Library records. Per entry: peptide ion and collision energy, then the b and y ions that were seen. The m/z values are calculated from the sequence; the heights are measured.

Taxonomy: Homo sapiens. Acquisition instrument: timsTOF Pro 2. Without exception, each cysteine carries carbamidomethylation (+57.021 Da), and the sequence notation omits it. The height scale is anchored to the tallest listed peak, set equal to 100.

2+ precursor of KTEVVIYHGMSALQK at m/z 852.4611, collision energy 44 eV
458.2609  57.5 = b4
557.3293  49.2 = b5
670.4134  69.2 = b6
734.3865  45.0 = y7
833.4767  100.0 = b7
871.4454  7.5 = y8
970.5356  57.5 = b8
1034.5088  39.2 = y9
1147.5929  37.5 = y10
1158.5975  52.5 = b10
1246.6613  51.7 = y11
1316.6667  7.5 = b12

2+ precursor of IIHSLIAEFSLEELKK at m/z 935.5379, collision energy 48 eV
275.2078  63.9 = y2
364.2343  54.6 = b3
451.2664  64.9 = b4
564.3504  90.7 = b5
677.4344  100.0 = b6
748.4716  40.2 = b7
846.4931  85.5 = y7
877.5142  22.7 = b8
993.5615  81.4 = y8
1024.5826  44.3 = b9
1111.6146  39.2 = b10
1193.6412  58.7 = y10
1306.7253  50.5 = y11
1595.8679  34.0 = b14

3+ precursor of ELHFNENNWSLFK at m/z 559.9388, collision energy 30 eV
294.1812  73.3 = y2
380.1928  66.4 = b3
407.2653  71.5 = y3
494.2973  37.1 = y4
641.3042  38.8 = b5
680.3766  83.6 = y5
770.3468  100.0 = b6
774.8834  59.5 = y12^2
794.4196  50.9 = y6
884.3897  55.2 = b7
998.4326  31.0 = b8

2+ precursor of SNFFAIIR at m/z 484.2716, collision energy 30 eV
288.2030  27.9 = y2
349.1506  33.2 = b3
401.2871  34.1 = y3
472.3242  28.8 = y4
496.2191  36.3 = b4
567.2562  16.8 = b5
619.3926  100.0 = y5
680.3402  19.9 = b6
766.4610  38.9 = y6
880.5040  24.3 = y7

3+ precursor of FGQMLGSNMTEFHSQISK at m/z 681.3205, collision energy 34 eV
205.0972  15.7 = b2
234.1448  21.1 = y2
333.1557  16.9 = b3
347.2289  9.2 = y3
350.1928  26.0 = y6^2
423.7271  21.6 = y7^2
464.1962  11.7 = b4
475.2875  8.9 = y4
488.2484  18.3 = y8^2
538.7722  13.8 = y9^2
562.3195  24.4 = y5
577.2803  35.4 = b5
604.2924  18.5 = y10^2
634.3018  7.7 = b6
661.3139  13.4 = y11^2
699.3784  18.8 = y6
704.8299  29.8 = y12^2
733.3406  100.0 = y13^2
789.8827  13.9 = y14^2
835.3767  9.1 = b8
846.4468  24.2 = y7
855.4029  43.2 = y15^2
919.4322  18.3 = y16^2
947.9429  16.6 = y17^2
948.4244  8.2 = b17^2
966.4172  7.8 = b9
975.4894  7.5 = y8
1076.5371  19.7 = y9
1207.5776  8.7 = y10
1321.6205  5.6 = y11

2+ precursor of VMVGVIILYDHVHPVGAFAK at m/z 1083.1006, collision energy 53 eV
365.2183  80.0 = y3
387.2061  58.2 = b4
436.2554  30.9 = y4
486.2745  30.0 = b5
493.2769  77.3 = y5
599.3585  89.1 = b6
689.3981  64.6 = y7
712.4426  100.0 = b7
825.5267  40.9 = b8
826.4570  75.4 = y8
925.5254  20.9 = y9
1062.5844  66.4 = y10
1177.6113  60.0 = y11
1340.6746  37.3 = y12
1453.7587  40.9 = y13